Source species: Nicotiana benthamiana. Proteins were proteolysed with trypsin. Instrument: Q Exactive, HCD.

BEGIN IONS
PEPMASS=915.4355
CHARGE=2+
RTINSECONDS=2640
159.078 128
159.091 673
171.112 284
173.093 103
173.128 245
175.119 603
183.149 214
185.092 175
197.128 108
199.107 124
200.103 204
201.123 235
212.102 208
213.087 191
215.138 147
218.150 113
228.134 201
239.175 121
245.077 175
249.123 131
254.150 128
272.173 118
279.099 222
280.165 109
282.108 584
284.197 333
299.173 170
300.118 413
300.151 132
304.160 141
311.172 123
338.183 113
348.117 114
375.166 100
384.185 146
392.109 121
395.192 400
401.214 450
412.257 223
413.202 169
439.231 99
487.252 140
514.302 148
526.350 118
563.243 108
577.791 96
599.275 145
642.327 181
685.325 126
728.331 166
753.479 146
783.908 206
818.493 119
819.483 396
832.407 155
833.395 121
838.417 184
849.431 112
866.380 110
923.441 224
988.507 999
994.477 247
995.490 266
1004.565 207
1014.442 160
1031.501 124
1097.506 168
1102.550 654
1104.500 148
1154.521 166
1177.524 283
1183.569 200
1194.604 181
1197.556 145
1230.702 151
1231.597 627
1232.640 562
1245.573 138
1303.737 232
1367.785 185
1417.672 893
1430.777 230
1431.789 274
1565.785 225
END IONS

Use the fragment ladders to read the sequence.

The neutral mass of the precursor (m/z 915.4355, 2+) is 1828.856 Da.

The y ladder begins at 19.018 (water plus a proton) and is read from the C-terminus:
y1 175.119: +156.101 = R
y2 304.160: +129.041 = E
y3 401.214: +97.054 = P
y4 514.302: +113.088 = L/I
y 988.507: +474.205 = residues left unassigned
y 1102.550: +114.043 = N
y 1231.597: +129.047 = E
y 1417.672: +186.075 = W
The gap from the last y ion to the whole peptide (MH+) is 412.19, which corresponds to residues left unassigned

b series (read from the N-terminus; start 1.007, a proton):
b2 213.087: +212.080 = a gap that could be D + P
b3 300.118: +87.031 = S
b4 413.202: +113.084 = L/I
b5 599.275: +186.073 = W
b6 728.331: +129.056 = E

Sequence with mass gaps: (212.080 Da)SLWEN(474.205 Da)LPER. Read L as L or I.

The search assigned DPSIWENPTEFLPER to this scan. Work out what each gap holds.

212.080: DP, 212.080 by calculation
474.205: PTEF, 474.211 by calculation
The peptide's calculated mass is 1828.863 Da.

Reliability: almost certain, 99%
Interpreted peaks: imm(W) at 159.091; y1 at 175.119; a2 at 185.092; b2 at 213.087; b3-H2O at 282.108; b3 at 300.118; y2 at 304.160; y3-NH3 at 384.185; b4-H2O at 395.192; y3 at 401.214; b4 at 413.202; EFLP internal at 487.252; y4 at 514.302; b5 at 599.275; b6 at 728.331; y8 at 988.507; y9 at 1102.550; y10 at 1231.597; y11 at 1417.672